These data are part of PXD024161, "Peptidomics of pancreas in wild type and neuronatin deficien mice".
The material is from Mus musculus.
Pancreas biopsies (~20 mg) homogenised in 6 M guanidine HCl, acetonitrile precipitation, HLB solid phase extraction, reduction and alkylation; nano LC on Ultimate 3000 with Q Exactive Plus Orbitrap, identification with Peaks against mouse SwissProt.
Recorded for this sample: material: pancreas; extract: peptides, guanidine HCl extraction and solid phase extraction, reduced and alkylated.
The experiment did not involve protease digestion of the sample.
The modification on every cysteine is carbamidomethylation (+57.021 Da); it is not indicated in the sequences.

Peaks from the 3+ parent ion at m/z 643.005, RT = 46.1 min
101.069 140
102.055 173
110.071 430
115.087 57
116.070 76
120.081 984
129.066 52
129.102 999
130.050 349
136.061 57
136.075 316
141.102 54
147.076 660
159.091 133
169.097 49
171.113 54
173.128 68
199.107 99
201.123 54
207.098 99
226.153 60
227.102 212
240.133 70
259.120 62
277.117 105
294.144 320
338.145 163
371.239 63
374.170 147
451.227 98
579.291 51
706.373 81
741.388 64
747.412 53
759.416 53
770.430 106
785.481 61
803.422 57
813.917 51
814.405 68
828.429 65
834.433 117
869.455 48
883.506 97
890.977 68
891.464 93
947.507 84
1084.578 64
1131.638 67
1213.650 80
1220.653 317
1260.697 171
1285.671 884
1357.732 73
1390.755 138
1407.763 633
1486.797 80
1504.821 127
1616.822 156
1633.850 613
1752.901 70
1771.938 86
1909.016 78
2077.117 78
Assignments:
| m/z | ion |
|---|---|
| 147.08 | y1 +Q |
| 294.14 | y2 +F |
| 129.10 | b2^2 +KK |
| 1131.64 | b10 |
| 1260.70 | b11 +E |
| 1407.76 | b12 +F |
| 1504.82 | b13 +P |
| 1633.85 | b14 +E |
| 890.98 | b15^2 +F |
| 129.07 | y1-18 |
| 130.05 | y1-17 |
| 277.12 | y2-17 |
| 1390.76 | b12-17 |
| 1486.80 | b13-18 |
| 1616.82 | b14-17 |
| 199.11 | internal-PE-28 |
| 227.10 | internal-PE |
| 374.17 | internal-EFP |
| 102.06 | E immonium |
| 120.08 | F immonium |
Best candidate: KKLTGKDVNFEFPEFQ
Conf.: 90%
Modifications: none; Formula: C90H135N21O26; Matched intensity: 55%; Cleavages seen: 7 of 15; Protein match: Small ribosomal subunit protein eS7 (Rps7, P62082); Position in protein: 178-193; Organism: Mus musculus; Observed mass: 1925.993 Da; Residues the ladder does not order: L3-F10